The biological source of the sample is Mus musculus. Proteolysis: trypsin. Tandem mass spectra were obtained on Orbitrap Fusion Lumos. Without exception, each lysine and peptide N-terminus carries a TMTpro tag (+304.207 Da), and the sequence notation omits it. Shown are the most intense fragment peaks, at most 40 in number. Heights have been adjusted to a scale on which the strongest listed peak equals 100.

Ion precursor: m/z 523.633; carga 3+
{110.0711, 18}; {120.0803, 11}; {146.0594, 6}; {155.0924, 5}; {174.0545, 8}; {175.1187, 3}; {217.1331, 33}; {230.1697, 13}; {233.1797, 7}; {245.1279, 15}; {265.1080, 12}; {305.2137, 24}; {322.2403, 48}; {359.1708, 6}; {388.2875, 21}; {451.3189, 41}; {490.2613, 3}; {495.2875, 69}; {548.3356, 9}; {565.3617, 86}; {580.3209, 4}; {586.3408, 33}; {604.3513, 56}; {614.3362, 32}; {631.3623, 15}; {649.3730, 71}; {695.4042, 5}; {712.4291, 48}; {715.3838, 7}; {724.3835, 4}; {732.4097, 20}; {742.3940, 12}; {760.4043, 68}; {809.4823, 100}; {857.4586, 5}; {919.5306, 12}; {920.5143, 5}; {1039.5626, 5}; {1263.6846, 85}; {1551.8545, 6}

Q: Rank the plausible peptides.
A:
1. W(+3.99)HQPFNK [highly likely, 90%]

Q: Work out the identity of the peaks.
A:
- y4, 809.48
- y2, 565.36
- b1, 495.29
- b3, 760.40
- a2, 604.35
- y3, 712.43
- y1, 451.32
- int PF-CO, 217.13
- b2-H2O, 614.34
- intact tag, 305.21
- a3, 732.41
- imm(H), 110.07
- int PF, 245.13
- b3-H2O, 742.39
- imm(F), 120.08
- y2-NH3, 548.34
- int PFN, 359.17
- y3-NH3, 695.40
- b4, 857.46
- y5-NH3, 920.51

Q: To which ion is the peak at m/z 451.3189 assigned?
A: m/z 451.3189 corresponds to y1, i.e. the last residue (K), charge 1+.